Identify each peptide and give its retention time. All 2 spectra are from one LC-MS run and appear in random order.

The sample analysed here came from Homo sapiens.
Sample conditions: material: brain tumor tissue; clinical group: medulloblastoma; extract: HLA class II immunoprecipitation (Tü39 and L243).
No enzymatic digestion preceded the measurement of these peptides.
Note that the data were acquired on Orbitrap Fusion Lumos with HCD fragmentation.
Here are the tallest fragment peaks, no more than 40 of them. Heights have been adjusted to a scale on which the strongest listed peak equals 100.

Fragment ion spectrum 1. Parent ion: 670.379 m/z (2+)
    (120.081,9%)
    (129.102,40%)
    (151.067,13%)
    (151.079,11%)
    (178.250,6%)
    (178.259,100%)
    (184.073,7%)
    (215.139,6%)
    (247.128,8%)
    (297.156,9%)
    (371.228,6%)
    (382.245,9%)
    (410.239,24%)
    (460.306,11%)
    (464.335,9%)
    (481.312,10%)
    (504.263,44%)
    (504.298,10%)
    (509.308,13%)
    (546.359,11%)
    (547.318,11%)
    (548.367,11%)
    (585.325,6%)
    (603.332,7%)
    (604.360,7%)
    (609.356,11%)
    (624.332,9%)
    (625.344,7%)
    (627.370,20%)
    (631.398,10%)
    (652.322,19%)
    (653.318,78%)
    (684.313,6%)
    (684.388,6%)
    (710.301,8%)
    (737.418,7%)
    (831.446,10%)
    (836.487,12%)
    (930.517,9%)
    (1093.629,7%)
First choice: [-17.0265]-QGKIVDLVKELD
Confidence in the match: 99%
Lower-ranked matches: none in contention
Labelled peaks:
    (120.081,9%) [unassigned]
    (129.102,40%) [unassigned]
    (151.067,13%) [unassigned]
    (151.079,11%) [unassigned]
    (178.250,6%) [unassigned]
    (178.259,100%) [unassigned]
    (184.073,7%) [unassigned]
    (215.139,6%) [unassigned]
    (247.128,8%) [y2]
    (297.156,9%) [b3]
    (371.228,6%) [int(KEL)]
    (382.245,9%) [a4]
    (410.239,24%) [b4]
    (460.306,11%) [unassigned]
    (464.335,9%) [unassigned]
    (481.312,10%) [a5]
    (504.263,44%) [y4]
    (504.298,10%) [unassigned]
    (509.308,13%) [b5]
    (546.359,11%) [unassigned]
    (547.318,11%) [b10 2+]
    (548.367,11%) [unassigned]
    (585.325,6%) [y5-H2O]
    (603.332,7%) [y5]
    (604.360,7%) [unassigned]
    (609.356,11%) [unassigned]
    (624.332,9%) [b6]
    (625.344,7%) [unassigned]
    (627.370,20%) [unassigned]
    (631.398,10%) [unassigned]
    (652.322,19%) [unassigned]
    (653.318,78%) [unassigned]
    (684.313,6%) [unassigned]
    (684.388,6%) [unassigned]
    (710.301,8%) [unassigned]
    (737.418,7%) [b7]
    (831.446,10%) [y7]
    (836.487,12%) [b8]
    (930.517,9%) [y8]
    (1093.629,7%) [b10]
Recorded at 73.4 min

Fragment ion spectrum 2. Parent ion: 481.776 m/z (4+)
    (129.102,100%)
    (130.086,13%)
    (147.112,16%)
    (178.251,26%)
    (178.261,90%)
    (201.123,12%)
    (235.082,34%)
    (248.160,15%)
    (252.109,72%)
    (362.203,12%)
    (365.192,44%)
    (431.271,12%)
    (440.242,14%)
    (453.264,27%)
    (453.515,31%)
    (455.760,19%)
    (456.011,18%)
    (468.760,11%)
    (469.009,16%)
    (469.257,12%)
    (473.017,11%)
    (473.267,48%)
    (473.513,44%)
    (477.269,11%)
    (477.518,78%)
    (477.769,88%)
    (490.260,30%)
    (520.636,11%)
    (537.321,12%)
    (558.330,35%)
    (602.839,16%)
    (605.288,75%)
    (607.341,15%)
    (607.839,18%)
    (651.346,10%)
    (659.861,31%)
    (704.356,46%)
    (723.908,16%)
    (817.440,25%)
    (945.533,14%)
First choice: NHLLKNMKKIVDQNTK
Confidence in the match: 99%
Lower-ranked matches: none in contention
Labelled peaks:
    (129.102,100%) [y1-H2O]
    (130.086,13%) [y1-NH3]
    (147.112,16%) [y1]
    (178.251,26%) [unassigned]
    (178.261,90%) [unassigned]
    (201.123,12%) [unassigned]
    (235.082,34%) [b2-NH3]
    (248.160,15%) [y2]
    (252.109,72%) [b2]
    (362.203,12%) [y3]
    (365.192,44%) [b3]
    (431.271,12%) [unassigned]
    (440.242,14%) [y11 3+]
    (453.264,27%) [y15 4+]
    (453.515,31%) [y15 4+ isotope]
    (455.760,19%) [unassigned]
    (456.011,18%) [unassigned]
    (468.760,11%) [unassigned]
    (469.009,16%) [unassigned]
    (469.257,12%) [unassigned]
    (473.017,11%) [unassigned]
    (473.267,48%) [y8 2+]
    (473.513,44%) [unassigned]
    (477.269,11%) [precursor-H2O 4+]
    (477.518,78%) [precursor-NH3 4+]
    (477.769,88%) [precursor-NH3 4+ isotope]
    (490.260,30%) [y4]
    (520.636,11%) [y13 3+]
    (537.321,12%) [y9 2+]
    (558.330,35%) [y14 3+]
    (602.839,16%) [y10 2+]
    (605.288,75%) [y5]
    (607.341,15%) [unassigned]
    (607.839,18%) [unassigned]
    (651.346,10%) [y11-NH3 2+]
    (659.861,31%) [y11 2+]
    (704.356,46%) [y6]
    (723.908,16%) [y12 2+]
    (817.440,25%) [y7]
    (945.533,14%) [y8]
Recorded at 33.6 min